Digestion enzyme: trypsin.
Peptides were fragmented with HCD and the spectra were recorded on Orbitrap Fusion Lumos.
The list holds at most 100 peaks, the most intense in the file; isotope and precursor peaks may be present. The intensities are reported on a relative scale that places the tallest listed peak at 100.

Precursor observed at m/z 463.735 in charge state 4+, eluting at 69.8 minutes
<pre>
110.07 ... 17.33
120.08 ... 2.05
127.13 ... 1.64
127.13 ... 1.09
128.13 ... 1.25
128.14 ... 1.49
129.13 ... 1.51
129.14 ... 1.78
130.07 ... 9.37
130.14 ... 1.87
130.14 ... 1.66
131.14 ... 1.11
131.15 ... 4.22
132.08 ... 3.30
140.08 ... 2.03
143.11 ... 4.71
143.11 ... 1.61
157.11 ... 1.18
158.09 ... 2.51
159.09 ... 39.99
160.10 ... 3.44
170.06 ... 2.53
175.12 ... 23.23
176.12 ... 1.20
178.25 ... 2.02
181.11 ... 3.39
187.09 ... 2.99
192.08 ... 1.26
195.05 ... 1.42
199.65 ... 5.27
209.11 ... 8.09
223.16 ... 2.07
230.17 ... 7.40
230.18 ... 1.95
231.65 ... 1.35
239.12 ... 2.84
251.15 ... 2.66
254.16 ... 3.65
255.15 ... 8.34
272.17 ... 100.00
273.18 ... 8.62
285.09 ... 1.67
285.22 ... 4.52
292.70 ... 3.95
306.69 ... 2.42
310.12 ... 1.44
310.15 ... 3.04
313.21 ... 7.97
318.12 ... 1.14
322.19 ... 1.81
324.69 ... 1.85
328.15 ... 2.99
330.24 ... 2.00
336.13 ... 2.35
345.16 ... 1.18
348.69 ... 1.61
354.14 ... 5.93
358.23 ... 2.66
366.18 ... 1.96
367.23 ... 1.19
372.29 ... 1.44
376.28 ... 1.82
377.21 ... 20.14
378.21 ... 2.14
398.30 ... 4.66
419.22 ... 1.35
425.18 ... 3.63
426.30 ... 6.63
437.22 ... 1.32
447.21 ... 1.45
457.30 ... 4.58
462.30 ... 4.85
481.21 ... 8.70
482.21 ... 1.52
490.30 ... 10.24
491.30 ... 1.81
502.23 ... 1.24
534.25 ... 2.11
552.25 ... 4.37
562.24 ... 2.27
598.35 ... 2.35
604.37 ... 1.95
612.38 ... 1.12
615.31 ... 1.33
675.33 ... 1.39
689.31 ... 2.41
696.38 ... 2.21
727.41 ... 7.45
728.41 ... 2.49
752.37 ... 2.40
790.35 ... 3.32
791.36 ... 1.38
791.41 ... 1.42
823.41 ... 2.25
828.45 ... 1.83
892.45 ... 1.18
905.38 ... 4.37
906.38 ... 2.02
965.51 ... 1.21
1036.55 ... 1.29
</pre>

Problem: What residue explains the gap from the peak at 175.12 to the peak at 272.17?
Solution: The gap equals 97.05 and corresponds to proline (P), which has a residue mass of 97.05.

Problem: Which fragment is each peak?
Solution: 272.17 is y2 | 159.09 is W immonium | 175.12 is y1 | 377.21 is b1 | 110.07 is H immonium | 490.30 is b2 | 481.21 is int HLDD | 273.18 is y2 iso1 | 255.15 is y2-NH3 | 209.11 is int HA | 727.41 is b4-CH4SO | 230.17 is cleaved tag | 426.30 is b2-CH4SO | 354.14 is int DTH | 131.15 is reporter ion | 254.16 is y2-H2O | 425.18 is int DTHA | 160.10 is W immonium iso1 | 181.11 is int HA-CO | 310.15 is int THA | 239.12 is int TH | 251.15 is int HL | 158.09 is y1-NH3 | 728.41 is b4-CH4SO iso1 | 752.37 is y6 | 336.13 is int DTH-H2O | 823.41 is y7 | 378.21 is b1 iso1 | 223.16 is int HL-CO | 366.18 is int HLD | 130.14 is reporter ion | 828.45 is b5-CH4SO | 322.19 is int AHL | 491.30 is b2 iso1 | 129.14 is reporter ion | 130.14 is reporter ion | 127.13 is reporter ion | 482.21 is int HLDD iso1 | 129.13 is reporter ion | 128.14 is reporter ion | 447.21 is int THAH | 791.41 is b4 | 615.31 is y5 | 437.22 is int AHLD | 1036.55 is b7-CH4SO | 128.13 is reporter ion | 502.23 is y4 | 965.51 is b6-CH4SO | 176.12 is y1 iso1 | 157.11 is y1-H2O | 892.45 is b5 | 612.38 is b3-CH4SO | 131.14 is reporter ion | 127.13 is reporter ion

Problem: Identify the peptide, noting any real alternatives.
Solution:
* [TMT6plex]-M[Oxidation]IWDTHAHLDDPR | near certain

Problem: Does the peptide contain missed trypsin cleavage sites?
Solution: None.

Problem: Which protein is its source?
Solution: Hydrolase, TatD family (Dhaf_0068, B8FY32), residues 1 to 13.

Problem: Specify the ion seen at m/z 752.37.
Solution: At m/z 752.37: y6, corresponding to the last 6 residues (HLDDPR), charge 1+.

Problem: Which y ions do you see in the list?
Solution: y1, y2, y4, y5, y6 and y7.